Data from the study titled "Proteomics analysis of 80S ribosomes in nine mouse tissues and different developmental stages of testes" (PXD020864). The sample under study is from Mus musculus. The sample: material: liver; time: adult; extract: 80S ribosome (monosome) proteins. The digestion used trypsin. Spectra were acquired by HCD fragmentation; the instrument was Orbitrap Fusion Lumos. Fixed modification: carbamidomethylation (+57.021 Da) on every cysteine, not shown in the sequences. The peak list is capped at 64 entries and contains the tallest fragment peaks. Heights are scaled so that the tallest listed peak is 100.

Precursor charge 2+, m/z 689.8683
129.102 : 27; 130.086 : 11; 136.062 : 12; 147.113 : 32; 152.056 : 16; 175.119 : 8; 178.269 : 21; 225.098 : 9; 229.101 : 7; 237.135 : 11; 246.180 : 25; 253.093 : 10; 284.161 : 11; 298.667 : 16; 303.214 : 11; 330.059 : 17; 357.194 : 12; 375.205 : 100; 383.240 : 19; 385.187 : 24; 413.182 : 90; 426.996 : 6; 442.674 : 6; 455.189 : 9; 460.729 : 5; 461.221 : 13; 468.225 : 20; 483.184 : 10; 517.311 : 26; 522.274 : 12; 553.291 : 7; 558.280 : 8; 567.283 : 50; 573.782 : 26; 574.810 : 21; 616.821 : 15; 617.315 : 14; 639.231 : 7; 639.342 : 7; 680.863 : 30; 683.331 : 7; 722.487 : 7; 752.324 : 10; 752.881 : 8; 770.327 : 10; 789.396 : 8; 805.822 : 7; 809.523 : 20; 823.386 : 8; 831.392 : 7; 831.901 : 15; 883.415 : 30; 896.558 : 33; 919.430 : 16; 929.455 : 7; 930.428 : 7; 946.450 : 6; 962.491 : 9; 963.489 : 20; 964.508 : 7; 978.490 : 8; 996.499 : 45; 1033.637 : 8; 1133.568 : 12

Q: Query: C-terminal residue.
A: Lysine (K)

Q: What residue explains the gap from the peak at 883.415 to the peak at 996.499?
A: The residue matching the gap of 113.084 is leucine or isoleucine (L/I), residue mass 113.084.

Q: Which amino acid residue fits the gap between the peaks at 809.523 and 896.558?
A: Peak-to-peak difference 87.035; matches serine (S), residue mass 87.032.

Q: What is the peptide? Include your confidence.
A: TEDHSSLLLHVK
ID confidence: 99%

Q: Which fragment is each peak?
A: [(129.102, "y1-H2O+"), (130.086, "y1-NH3+"), (147.113, "y1+"), (246.180, "y2+"), (383.240, "y3+"), (455.189, "a4+"), (483.184, "b4+"), (517.311, "y9++"), (558.280, "b10-H2O++"), (567.283, "b10++"), (616.821, "b11++"), (639.231, "b6-H2O+"), (639.342, "y11++"), (680.863, "parent-H2O++"), (722.487, "y6+"), (752.324, "b7-H2O+"), (770.327, "b7+"), (809.523, "y7+"), (883.415, "b8+"), (896.558, "y8+"), (978.490, "b9-H2O+"), (996.499, "b9+"), (1133.568, "b10+")]